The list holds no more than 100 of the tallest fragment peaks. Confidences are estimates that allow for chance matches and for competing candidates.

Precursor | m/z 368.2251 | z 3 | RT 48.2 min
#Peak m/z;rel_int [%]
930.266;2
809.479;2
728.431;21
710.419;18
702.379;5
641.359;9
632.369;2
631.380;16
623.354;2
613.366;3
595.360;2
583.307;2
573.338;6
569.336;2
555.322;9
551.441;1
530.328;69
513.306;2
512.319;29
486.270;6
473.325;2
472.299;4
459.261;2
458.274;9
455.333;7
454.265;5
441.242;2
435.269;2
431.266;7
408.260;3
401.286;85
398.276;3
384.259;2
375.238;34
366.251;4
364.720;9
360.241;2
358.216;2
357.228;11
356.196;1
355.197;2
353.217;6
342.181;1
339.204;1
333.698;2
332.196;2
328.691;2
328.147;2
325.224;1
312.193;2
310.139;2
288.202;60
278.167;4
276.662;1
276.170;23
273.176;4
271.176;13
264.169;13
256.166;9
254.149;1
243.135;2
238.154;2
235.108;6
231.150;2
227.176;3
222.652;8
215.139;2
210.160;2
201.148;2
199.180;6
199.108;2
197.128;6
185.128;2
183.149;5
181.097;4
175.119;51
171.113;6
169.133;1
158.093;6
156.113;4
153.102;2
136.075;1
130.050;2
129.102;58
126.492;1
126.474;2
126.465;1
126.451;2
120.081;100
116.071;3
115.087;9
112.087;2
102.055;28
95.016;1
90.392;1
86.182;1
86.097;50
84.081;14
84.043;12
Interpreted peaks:
ion	m/z
immonium E-H2O	84.043
immonium K-NH3	84.081
immonium L/I	86.097
immonium E	102.055
immonium R-NH3	112.087
immonium F	120.081
y1-NH3	158.093
internal VP-CO	169.133
internal PT-CO	171.113
y1	175.119
internal PT-H2O	181.097
internal VP	197.128
internal PT	199.108
internal LL-CO	199.180
y3(2+)	201.148
internal EL-CO	215.139
internal LL	227.176
internal EL	243.135
y2-NH3	271.176
b2	276.170
b5-H2O(2+)	278.167
y2	288.202
internal PTE-H2O	310.139
internal KVP	325.224
internal PTE	328.147
b3-H2O	357.228
b3-NH3	358.216
y6(2+)	364.720
b3	375.238
y3-NH3	384.259
y3	401.286
y4-H2O	512.319
y4-NH3	513.306
y4	530.328
b5-H2O	555.322
b5	573.338
y5-H2O	613.366
y5	631.380
b6	702.379
y6-H2O	710.419
y6	728.431
y7-H2O	809.479
Putative IDs:
1. FKVPTELLR (confidence 98%)
Modifications: none; Chemical formula: C52H87N13O13; Mass error: -1.0 ppm; Intensity explained: 75%; Backbone bonds with an ion: 7 of 8; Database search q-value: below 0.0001; Source protein: Methylenetetrahydrofolate dehydrogenase [NAD(+)] (SMACR_00239, A0A8S9A912); Residues: 305-313; Measured neutral mass: 1101.653 Da; Order not fixed by the main ion series: F1-K2

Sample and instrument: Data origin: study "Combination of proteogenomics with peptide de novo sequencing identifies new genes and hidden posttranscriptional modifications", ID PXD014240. Origin (species): Sordaria macrospora. Conditions of this sample: strain: R19027 (wild type); genotype: wild type; genome: PRJNA391581; material: mycelium; time: 7 days; medium: BMM liquid medium; method: trypsin digestion, pH 8. The proteins underwent trypsin digestion.